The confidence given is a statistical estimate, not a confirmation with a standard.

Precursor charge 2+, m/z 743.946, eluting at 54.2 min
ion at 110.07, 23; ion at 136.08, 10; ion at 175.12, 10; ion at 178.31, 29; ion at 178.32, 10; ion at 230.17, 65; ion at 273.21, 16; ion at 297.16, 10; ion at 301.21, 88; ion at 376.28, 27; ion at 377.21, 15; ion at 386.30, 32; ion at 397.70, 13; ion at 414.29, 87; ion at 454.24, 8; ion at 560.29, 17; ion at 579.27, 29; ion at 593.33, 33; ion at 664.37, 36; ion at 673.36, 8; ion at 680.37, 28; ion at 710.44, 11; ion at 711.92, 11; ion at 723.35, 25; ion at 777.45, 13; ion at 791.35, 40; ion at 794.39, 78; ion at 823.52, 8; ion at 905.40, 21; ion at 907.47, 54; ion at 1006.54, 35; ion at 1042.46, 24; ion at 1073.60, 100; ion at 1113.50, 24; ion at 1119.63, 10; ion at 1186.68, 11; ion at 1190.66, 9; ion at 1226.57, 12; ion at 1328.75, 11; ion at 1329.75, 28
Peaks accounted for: y1+ +K(tmt) (376.28), y3+ +GC(cam) (593.33), y4+ +A (664.37), y5+ +I (777.45), y8+ +PAQ (1073.60), y9+ +I (1186.68), b1+ +(tmt)-A (301.21), b2+ +I (414.29), b5+ +PAQ (710.44), b6+ +I (823.52), a1+ (273.21), a2+ (386.30), PAQ internal (297.16), tag ion (230.17)
Top hit: (tmt)-AIPAQIAGC(cam)K(tmt)
Probability correct: 0.99
Monoisotopic mass: 1485.8743 Da
Share of listed intensity explained: 48%
Termini: one end was not made by the enzyme
Order taken from the database: P3-Q5, G8-C9

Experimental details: Source organism: Arabidopsis thaliana. Recorded for this sample: strain: Col-4; material: seedlings; genotype: wild type; medium: half-strength Murashige and Skoog, 1% sucrose, agar; fraction: 5. The proteins underwent trypsin digestion. MS instrument: Orbitrap Fusion Lumos | fragmentation: HCD.